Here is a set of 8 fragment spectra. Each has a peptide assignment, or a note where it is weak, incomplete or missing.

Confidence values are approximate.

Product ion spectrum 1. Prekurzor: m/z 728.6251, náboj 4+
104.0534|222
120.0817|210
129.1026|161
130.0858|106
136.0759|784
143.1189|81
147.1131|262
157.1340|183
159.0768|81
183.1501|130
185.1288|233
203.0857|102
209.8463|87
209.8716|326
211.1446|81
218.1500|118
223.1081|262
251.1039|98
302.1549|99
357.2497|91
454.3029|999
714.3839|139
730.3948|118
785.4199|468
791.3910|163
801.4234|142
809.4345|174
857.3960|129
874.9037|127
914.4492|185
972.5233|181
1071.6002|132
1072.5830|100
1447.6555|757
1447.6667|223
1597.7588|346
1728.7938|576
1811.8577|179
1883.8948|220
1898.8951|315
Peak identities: [(147.1131, "y1"), (357.2497, "y3"), (454.3029, "y4"), (714.3839, "y6"), (785.4199, "y7"), (1597.7588, "b14"), (1728.7938, "b15"), (914.4492, "b16 2+"), (1898.8951, "b17"), (129.1026, "y1-H2O"), (130.0858, "y1-NH3"), (302.1549, "internal MVA"), (104.0534, "Imm-M")]
Interpretation: SGALRDM(+15.99)VQNHIMQMVALLAMEPPIK via the M+2 peak [tentative, 40%]; else SGALRDMVQNHIMQM(+15.99)VALLAMEPPIK via the M+2 peak [doubtful, 25%]; else SGALRDMVQNHIM(+15.99)QMVALLAMEPPIK via the M+2 peak [doubtful, 25%]
The site of the modification is ambiguous.

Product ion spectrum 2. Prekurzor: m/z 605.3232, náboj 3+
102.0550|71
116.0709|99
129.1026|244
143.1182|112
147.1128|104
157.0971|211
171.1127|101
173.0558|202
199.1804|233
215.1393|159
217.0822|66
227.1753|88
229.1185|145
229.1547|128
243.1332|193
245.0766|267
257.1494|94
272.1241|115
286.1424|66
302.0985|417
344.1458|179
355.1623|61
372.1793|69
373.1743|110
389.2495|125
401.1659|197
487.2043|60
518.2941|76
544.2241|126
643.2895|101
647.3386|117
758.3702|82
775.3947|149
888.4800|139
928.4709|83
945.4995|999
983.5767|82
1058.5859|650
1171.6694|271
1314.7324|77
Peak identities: [(147.1128, "y1"), (389.2495, "y3"), (518.2941, "y4"), (647.3386, "y5"), (775.3947, "y6"), (888.4800, "y7"), (945.4995, "y8"), (1058.5859, "y9"), (1171.6694, "y10"), (1314.7324, "y11"), (157.0971, "b2"), (272.1241, "b3"), (401.1659, "b4"), (643.2895, "b6"), (758.3702, "y6-NH3"), (928.4709, "y8-NH3"), (129.1026, "a2"), (373.1743, "a4"), (143.1182, "internal IG-CO"), (171.1127, "internal IG"), (173.0558, "internal GD"), (199.1804, "internal II-CO"), (215.1393, "internal VE(+14.02)-CO"), (217.0822, "internal DE-CO"), (227.1753, "internal II"), (229.1185, "internal EV"), (229.1547, "internal E(+14.02)I-CO"), (243.1332, "internal VE(+14.02)"), (245.0766, "internal DE"), (257.1494, "internal E(+14.02)I"), (302.0985, "internal GDE"), (344.1458, "internal DEV"), (372.1793, "internal EVE(+14.02)"), (487.2043, "internal DEVE(+14.02)"), (102.0550, "Imm-E")]
Interpretation: VGDEVE(+14.02)IIGLQEENKK [fairly confident, 90%]

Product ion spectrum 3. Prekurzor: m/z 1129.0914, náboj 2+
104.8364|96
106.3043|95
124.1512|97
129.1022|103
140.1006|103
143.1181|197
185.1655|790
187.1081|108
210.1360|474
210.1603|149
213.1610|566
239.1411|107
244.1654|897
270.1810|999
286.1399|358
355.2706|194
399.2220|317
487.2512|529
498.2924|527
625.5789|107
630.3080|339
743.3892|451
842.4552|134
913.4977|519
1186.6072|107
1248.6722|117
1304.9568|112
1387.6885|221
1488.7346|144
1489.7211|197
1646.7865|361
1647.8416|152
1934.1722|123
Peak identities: [(244.1654, "y2"), (487.2512, "y5"), (630.3080, "y6"), (743.3892, "y7"), (842.4552, "y8"), (913.4977, "y9"), (1186.6072, "y11"), (1387.6885, "y13"), (1488.7346, "y14"), (213.1610, "b2"), (270.1810, "b3"), (498.2924, "b5"), (129.1022, "y1-H2O"), (185.1655, "a2"), (286.1399, "internal GID"), (399.2220, "internal IGID")]
Interpretation: VIGIDLGTTNSC[+71.0371]VAVLE[+14.0157]GGEPK [tentative, 40%]; else something unlisted [tentative, 60%]

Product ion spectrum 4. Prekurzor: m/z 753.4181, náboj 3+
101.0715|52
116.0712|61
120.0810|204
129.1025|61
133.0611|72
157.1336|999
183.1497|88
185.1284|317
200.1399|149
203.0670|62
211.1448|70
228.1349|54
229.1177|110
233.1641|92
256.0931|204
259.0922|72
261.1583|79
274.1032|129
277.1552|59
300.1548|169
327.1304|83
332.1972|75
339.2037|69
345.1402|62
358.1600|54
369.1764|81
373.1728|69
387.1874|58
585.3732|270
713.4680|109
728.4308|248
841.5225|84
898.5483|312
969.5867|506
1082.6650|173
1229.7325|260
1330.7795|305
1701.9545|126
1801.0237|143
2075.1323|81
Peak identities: [(585.3732, "y5"), (713.4680, "y6"), (841.5225, "y7"), (898.5483, "y8"), (969.5867, "y9"), (1082.6650, "y10"), (1229.7325, "y11"), (1330.7795, "y12"), (1701.9545, "y15"), (1801.0237, "y16"), (185.1284, "b2"), (300.1548, "b3"), (387.1874, "b4"), (369.1764, "b4-H2O"), (157.1336, "a2"), (203.0670, "internal DS"), (229.1177, "internal ID"), (233.1641, "internal FI-CO"), (256.0931, "internal DSA-H2O"), (259.0922, "internal EE"), (261.1583, "internal FI"), (274.1032, "internal DSA"), (332.1972, "internal FIA"), (358.1600, "internal VEE"), (373.1728, "internal DSAV"), (101.0715, "Imm-Q"), (120.0810, "Imm-F")]
Interpretation: AIDSAVEELTFIAGQKPVVTR(+14.02) [leaning, 80%]; else something unlisted [doubtful, 20%]

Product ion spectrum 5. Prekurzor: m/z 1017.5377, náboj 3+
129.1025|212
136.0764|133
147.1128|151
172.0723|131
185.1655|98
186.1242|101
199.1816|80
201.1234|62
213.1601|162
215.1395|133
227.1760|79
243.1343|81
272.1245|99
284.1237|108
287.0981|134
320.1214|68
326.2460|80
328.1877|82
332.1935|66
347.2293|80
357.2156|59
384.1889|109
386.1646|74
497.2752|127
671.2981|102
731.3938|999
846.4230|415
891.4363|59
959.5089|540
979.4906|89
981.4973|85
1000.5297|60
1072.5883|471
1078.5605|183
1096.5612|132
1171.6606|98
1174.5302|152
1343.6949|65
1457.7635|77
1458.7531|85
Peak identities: [(147.1128, "y1"), (347.2293, "y3"), (731.3938, "y7"), (846.4230, "y8"), (959.5089, "y9"), (1072.5883, "y10"), (1171.6606, "y11"), (1343.6949, "y13"), (1457.7635, "y14"), (1096.5612, "b12"), (129.1025, "y1-H2O"), (384.1889, "b5-H2O"), (497.2752, "b6-H2O"), (979.4906, "b11-H2O"), (1078.5605, "b12-H2O"), (172.0723, "internal NG"), (185.1655, "internal VI-CO"), (199.1816, "internal II-CO"), (201.1234, "internal VT"), (213.1601, "internal VI"), (215.1395, "internal TI"), (227.1760, "internal II"), (272.1245, "internal VDG"), (287.0981, "internal NGD"), (326.2460, "internal VII"), (328.1877, "internal IVD"), (357.2156, "internal GVTV"), (386.1646, "internal NGDV")]
Interpretation: AATGTIQN(-17.03)GVTVIVDGINGDVIIDPSAETVK [doubtful, 30%]; else AATGTIQ(-17.03)NGVTVIVDGINGDVIIDPSAETVK [doubtful, 10%]; else something unlisted [tentative, 60%]
The site of the modification is ambiguous.

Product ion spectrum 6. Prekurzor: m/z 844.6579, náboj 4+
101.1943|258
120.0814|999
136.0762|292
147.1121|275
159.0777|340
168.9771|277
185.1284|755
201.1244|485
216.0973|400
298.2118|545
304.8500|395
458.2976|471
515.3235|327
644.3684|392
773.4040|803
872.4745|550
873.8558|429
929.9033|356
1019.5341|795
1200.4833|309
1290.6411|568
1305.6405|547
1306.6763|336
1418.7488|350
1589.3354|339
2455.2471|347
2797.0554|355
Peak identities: none
Interpretation: no confident match

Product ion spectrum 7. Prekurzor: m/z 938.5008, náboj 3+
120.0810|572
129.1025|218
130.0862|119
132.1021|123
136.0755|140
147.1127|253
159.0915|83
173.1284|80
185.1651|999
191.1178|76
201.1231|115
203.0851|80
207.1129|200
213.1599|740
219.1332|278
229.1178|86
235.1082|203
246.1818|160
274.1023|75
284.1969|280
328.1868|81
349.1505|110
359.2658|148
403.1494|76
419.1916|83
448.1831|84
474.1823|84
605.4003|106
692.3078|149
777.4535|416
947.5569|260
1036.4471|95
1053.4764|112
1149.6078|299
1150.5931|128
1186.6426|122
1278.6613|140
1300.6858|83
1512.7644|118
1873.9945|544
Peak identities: [(147.1127, "y1"), (246.1818, "y2"), (359.2658, "y3"), (605.4003, "y5"), (777.4535, "y7"), (947.5569, "y9"), (1149.6078, "y11"), (1278.6613, "y12"), (1512.7644, "y14"), (213.1599, "b2"), (284.1969, "b3"), (1186.6426, "b11"), (129.1025, "y1-H2O"), (130.0862, "y1-NH3"), (185.1651, "a2"), (173.1284, "internal IS-CO"), (201.1231, "internal IS"), (207.1129, "internal SF-CO"), (229.1178, "internal DI"), (235.1082, "internal SF"), (328.1868, "internal DIV"), (419.1916, "internal GDFV"), (448.1831, "internal AFND"), (120.0810, "Imm-F")]
Interpretation: VIAFNDIVKGEISFESDGIGDFVIVK via the M+2 peak [fairly confident, 90%]

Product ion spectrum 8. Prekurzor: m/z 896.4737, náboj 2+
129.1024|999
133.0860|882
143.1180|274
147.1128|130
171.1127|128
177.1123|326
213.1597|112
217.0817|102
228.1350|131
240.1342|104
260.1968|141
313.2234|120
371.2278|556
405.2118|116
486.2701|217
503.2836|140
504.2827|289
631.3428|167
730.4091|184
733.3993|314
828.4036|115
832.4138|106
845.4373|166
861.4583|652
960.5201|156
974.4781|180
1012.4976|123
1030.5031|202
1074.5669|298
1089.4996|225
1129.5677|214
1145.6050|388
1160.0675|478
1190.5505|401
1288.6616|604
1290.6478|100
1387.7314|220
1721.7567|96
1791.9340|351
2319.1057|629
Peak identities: [(733.3993, "y6"), (861.4583, "y8"), (960.5201, "y9"), (1074.5669, "y10"), (1145.6050, "y11"), (1288.6616, "y12"), (1387.7314, "y13"), (405.2118, "b3"), (504.2827, "b4"), (832.4138, "b7"), (486.2701, "b4-H2O"), (1791.9340, "precursor"), (228.1350, "internal VGA"), (371.2278, "internal KVE(+14.02)")]
Interpretation: EFKVE(+14.02)ANVGAPQVAYR [tentative, 40%]; else something unlisted [tentative, 60%]

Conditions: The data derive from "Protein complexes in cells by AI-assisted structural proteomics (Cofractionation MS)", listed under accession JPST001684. In terms of species, the sample is from Bacillus subtilis subsp. subtilis str. 168. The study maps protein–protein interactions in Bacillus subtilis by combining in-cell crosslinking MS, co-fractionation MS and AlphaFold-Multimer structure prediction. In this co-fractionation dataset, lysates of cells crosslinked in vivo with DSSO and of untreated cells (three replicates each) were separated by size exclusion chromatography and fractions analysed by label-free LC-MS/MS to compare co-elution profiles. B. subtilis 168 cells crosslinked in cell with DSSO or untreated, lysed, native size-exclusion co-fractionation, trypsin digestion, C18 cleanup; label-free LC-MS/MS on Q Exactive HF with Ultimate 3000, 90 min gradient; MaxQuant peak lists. enzyme=trypsin.